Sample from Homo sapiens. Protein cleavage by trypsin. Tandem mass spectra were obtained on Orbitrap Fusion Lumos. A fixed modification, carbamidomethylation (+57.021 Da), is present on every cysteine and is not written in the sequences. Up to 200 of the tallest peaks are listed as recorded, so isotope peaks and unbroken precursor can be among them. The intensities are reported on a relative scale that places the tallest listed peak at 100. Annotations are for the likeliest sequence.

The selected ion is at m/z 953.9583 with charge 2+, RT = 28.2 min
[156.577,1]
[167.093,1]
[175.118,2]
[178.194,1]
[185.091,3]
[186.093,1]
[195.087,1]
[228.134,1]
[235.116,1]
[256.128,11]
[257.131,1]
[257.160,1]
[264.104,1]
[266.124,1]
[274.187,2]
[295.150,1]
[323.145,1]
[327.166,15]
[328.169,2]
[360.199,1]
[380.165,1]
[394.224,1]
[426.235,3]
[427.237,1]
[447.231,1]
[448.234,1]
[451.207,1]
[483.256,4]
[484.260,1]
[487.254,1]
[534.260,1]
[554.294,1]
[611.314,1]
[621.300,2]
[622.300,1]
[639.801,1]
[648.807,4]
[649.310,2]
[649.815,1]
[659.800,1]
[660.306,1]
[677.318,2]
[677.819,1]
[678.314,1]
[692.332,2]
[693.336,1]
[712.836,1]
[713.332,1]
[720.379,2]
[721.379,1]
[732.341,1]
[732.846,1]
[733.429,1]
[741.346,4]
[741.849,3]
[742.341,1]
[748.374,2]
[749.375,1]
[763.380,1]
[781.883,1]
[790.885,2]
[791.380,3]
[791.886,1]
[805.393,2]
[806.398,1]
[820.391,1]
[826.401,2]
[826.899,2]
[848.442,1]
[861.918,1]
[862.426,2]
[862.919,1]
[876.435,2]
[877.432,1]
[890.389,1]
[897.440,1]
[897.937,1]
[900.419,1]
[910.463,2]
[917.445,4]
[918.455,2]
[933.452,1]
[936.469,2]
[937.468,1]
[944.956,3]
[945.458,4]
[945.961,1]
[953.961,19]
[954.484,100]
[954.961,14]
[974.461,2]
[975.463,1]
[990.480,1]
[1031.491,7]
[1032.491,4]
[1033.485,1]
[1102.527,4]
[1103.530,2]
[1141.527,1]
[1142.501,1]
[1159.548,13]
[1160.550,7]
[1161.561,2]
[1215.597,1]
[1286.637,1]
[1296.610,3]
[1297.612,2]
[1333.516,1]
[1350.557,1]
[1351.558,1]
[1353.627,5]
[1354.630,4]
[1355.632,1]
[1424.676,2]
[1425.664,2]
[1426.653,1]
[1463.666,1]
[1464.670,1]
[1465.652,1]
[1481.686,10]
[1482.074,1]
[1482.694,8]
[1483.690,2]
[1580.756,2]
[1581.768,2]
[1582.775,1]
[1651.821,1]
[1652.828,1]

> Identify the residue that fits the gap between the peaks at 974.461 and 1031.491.
The residue matching the gap of 57.030 is glycine (G), residue mass 57.021.

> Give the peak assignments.
175.118 → y1
360.199 → y4
447.231 → y5
534.260 → y6
621.300 → y7
692.332 → y8
763.380 → y9
820.391 → y10
917.445 → y11
974.461 → y12
1031.491 → y13
1102.527 → y14
1159.548 → y15
1296.610 → y16
648.807 → y16(2+)
1353.627 → y17
677.318 → y17(2+)
1424.676 → y18
712.836 → y18(2+)
1481.686 → y19
741.346 → y19(2+)
1580.756 → y20
790.885 → y20(2+)
826.401 → y21(2+)
861.918 → y22(2+)
897.440 → y23(2+)
185.091 → b2
256.128 → b3
327.166 → b4
426.235 → b5
483.256 → b6
554.294 → b7
611.314 → b8
748.374 → b9
805.393 → b10
876.435 → b11
933.452 → b12
990.480 → b13
1215.597 → b16
1286.637 → b17
900.419 → y11-NH3
1141.527 → y15-H2O
639.801 → y16-H2O(2+)
1463.666 → y19-H2O
732.341 → y19-H2O(2+)
781.883 → y20-H2O(2+)
228.134 → a3
720.379 → a9
848.442 → a11
944.956 → precursor-H2O(2+)
945.458 → precursor-NH3(2+)
953.961 → precursor(2+)
167.093 → internal GH-CO
195.087 → internal GH
266.124 → internal AGH
323.145 → internal GAGH
186.093 → b2 13C
257.131 → b3 13C
328.169 → b4 13C
427.237 → b5 13C
448.234 → y5 13C
484.260 → b6 13C
622.300 → y7 13C
649.310 → y16(2+) 13C
649.815 → y16(2+) 13C2
677.819 → y17(2+) 13C
693.336 → y8 13C
713.332 → y18(2+) 13C
721.379 → a9 13C
732.846 → y19-H2O(2+) 13C
741.849 → y19(2+) 13C
749.375 → b9 13C
791.380 → y20(2+) 13C
791.886 → y20(2+) 13C2
806.398 → b10 13C
826.899 → y21(2+) 13C
862.426 → y22(2+) 13C
877.432 → b11 13C
897.937 → y23(2+) 13C
918.455 → y11 13C
945.961 → precursor-NH3(2+) 13C
975.463 → y12 13C
1032.491 → y13 13C
1033.485 → y13 13C2
1103.530 → y14 13C
1160.550 → y15 13C
1161.561 → y15 13C2
1297.612 → y16 13C
1354.630 → y17 13C
1355.632 → y17 13C2
1464.670 → y19-H2O 13C
1482.694 → y19 13C
1483.690 → y19 13C2
1581.768 → y20 13C
1582.775 → y20 13C2

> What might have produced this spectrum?
[Acetyl]-AAAAVGAGHGAGGPGAASSSGGAR - 99%